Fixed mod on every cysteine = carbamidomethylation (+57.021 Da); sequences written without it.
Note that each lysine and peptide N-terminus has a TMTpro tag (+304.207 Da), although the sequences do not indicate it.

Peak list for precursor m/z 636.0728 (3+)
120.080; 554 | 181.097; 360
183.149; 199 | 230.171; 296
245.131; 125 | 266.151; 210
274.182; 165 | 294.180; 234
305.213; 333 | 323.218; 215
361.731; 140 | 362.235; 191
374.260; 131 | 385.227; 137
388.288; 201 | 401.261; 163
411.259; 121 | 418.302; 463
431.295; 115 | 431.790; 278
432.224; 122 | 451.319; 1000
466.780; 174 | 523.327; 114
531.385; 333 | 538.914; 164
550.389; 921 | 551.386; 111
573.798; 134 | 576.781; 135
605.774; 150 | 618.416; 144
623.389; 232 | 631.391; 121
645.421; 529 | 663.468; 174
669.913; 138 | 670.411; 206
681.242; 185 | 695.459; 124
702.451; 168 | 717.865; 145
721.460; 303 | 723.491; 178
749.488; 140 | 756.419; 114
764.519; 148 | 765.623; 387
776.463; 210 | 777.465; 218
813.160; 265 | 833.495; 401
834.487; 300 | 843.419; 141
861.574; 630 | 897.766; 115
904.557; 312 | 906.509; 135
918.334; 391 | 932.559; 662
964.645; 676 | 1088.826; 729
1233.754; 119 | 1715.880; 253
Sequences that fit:
- LINMGVIPTLVK (0.99)
Chemical formula: C76[13C]14H158N16[15N]4O21S
Theoretical neutral mass: 1905.1982 Da
Matched intensity: 38%
Backbone bonds with an ion: 11 of 11
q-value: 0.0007
Measured neutral mass: 1905.197 Da
Assigned peaks: 451.319 (y(1)), 550.389 (y(2)), 932.559 (b(6)), 861.574 (y(5)), 645.421 (b(3)), 418.302 (b(1)), 833.495 (b(5)), 531.385 (b(2)), 305.213 (intact tag), 904.557 (a(6)), 776.463 (b(4)), 663.468 (y(3)), 764.519 (y(4)), 411.259 (internal VIPT), 631.391 (y(9)^2), 431.295 (y(5)^2)

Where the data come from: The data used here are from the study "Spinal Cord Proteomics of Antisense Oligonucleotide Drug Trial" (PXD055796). The sample was taken from Homo sapiens. Digestion of the proteins employed trypsin. For these measurements the instrument was Orbitrap Astral and fragmentation was done by HCD.